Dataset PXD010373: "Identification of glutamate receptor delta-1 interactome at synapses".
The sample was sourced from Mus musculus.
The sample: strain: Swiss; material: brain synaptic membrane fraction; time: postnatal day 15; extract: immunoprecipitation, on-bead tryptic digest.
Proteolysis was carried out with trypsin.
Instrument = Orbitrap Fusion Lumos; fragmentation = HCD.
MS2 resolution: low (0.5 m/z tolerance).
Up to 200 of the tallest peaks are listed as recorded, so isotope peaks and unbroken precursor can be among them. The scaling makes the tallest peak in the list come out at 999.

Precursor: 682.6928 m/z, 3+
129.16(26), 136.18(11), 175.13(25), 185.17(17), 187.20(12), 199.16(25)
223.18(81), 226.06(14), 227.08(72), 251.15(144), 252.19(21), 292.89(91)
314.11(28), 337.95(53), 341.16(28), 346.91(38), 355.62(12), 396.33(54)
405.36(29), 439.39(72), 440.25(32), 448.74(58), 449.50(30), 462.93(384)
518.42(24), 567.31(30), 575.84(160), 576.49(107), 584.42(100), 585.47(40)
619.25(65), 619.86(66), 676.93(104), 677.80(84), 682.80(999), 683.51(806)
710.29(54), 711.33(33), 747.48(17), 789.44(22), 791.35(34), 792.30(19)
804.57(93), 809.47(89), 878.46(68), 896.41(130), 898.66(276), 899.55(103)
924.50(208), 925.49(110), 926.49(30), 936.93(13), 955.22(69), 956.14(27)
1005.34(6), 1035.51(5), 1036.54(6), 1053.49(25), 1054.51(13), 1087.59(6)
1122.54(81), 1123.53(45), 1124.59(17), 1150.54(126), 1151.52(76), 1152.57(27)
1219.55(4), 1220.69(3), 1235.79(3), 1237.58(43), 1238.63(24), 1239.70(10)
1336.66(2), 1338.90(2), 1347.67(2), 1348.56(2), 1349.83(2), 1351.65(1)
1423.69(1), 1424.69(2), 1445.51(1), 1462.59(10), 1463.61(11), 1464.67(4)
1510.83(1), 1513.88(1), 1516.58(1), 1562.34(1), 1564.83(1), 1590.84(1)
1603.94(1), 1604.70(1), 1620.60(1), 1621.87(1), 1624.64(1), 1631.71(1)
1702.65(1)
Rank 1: HLSTPSSVSPEPQDPAKLR
Est. probability: 0.99
PTMs: none; Chemical formula: C88H144N26O30; Calculated monoisotopic mass: 2045.0542 Da; Error: +1.2 ppm; Intensity explained: 50%; Residues the ladder does not order: S3-T4, P15-L18
Peak labels:
- 175.13: y1
- 223.18: a2
- 251.15: b2
- 292.89: y5 2+
- 355.62: b7 2+
- 396.33: b8-H2O 2+
- 448.74: b9 2+
- 462.93: y8 2+
- 575.84: y10 2+
- 584.42: y5
- 585.47: y5 isotope
- 619.25: y11 2+
- 676.93: precursor-H2O 3+
- 710.29: b7
- 791.35: b8-H2O
- 792.30: b8-H2O isotope
- 804.57: y15 2+
- 809.47: b8 or y7-H2O
- 878.46: b9-H2O
- 896.41: b9
- 898.66: y17 2+
- 924.50: y8
- 925.49: y8 isotope
- 936.93: b18 2+
- 955.22: y18 2+
- 1053.49: y9
- 1054.51: y9 isotope
- 1122.54: b11
- 1123.53: b11 isotope
- 1150.54: y10
- 1151.52: y10 isotope
- 1219.55: b12
- 1220.69: b12 isotope
- 1237.58: y11
- 1238.63: y11 isotope
- 1347.67: b13
- 1348.56: b13 isotope
- 1462.59: b14
- 1463.61: b14 isotope
- 1510.83: y14